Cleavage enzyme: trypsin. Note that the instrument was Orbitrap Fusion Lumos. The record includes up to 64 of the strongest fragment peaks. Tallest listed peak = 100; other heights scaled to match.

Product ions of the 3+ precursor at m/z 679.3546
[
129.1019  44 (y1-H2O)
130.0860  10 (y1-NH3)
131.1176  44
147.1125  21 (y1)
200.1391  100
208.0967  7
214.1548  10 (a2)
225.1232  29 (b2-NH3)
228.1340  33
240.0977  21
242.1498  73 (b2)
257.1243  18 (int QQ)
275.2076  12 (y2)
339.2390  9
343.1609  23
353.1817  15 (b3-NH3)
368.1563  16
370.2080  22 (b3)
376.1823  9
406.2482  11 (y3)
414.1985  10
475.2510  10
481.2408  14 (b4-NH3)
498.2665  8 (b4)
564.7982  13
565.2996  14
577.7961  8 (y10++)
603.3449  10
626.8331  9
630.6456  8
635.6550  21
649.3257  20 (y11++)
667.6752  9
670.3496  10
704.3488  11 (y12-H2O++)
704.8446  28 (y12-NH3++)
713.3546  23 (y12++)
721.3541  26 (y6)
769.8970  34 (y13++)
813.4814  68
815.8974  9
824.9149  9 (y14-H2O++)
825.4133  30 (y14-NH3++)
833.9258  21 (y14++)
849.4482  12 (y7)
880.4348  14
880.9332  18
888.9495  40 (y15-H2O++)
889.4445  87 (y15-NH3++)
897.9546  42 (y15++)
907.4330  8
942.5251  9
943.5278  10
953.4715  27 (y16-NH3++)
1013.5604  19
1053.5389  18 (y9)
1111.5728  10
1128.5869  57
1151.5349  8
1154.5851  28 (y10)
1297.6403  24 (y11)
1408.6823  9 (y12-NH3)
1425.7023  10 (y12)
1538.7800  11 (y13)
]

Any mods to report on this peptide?
Yes, namely methylation on E7.

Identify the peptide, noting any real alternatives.
LQQQLQE[+14.0157]TGFKGEEMKK
Confidence in the match: probable

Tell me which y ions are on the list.
y1, y2, y3, y6, y7, y9, y10, y11, y12, y13, y14 and y15.

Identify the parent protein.
Phosphonate ABC transporter phosphate-binding periplasmic component (CTI18_05415, A0A1P8JM30), residues 105 to 121; number of other genes with the same peptide: 5.